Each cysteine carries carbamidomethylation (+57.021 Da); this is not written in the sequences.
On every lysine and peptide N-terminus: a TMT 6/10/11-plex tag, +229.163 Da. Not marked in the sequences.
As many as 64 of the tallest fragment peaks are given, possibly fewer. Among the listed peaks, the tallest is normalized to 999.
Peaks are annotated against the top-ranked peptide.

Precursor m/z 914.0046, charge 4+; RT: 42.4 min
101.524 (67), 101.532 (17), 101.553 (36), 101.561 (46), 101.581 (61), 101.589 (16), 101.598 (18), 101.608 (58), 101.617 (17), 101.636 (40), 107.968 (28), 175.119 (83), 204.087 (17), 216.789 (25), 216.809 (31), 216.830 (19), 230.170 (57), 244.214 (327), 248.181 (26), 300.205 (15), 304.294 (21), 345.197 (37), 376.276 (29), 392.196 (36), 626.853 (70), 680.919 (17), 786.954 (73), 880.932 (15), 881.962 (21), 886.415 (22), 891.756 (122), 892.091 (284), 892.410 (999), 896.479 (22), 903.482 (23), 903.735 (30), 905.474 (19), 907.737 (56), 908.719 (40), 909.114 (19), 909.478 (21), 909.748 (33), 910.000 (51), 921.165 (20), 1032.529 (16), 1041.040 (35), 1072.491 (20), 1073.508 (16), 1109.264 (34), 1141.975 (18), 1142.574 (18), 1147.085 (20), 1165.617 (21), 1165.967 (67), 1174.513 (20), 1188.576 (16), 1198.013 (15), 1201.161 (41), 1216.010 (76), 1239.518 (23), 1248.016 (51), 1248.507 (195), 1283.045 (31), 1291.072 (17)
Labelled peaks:
786.95: b(12)²⁺
626.85: y(6)²⁺
230.17: intact tag
910.00: precursor-NH3⁴⁺ iso1
1201.16: b(19)²⁺
1041.04: y(13)²⁺
909.75: precursor-NH3⁴⁺
376.28: y(1)
1147.09: y(15)²⁺
680.92: b(10)²⁺
1032.53: y(13)-NH3²⁺
Proposed sequence: VGQLHEVLVRPDQLELTEDCKEETK
Conf.: 0.60
Other candidates: none of these, 0.40

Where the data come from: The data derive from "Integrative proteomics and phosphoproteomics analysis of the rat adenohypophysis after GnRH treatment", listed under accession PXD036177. Organism(s): Rattus norvegicus. Cleavage enzyme: trypsin. The spectra come from Q Exactive HF, and fragmentation was by HCD.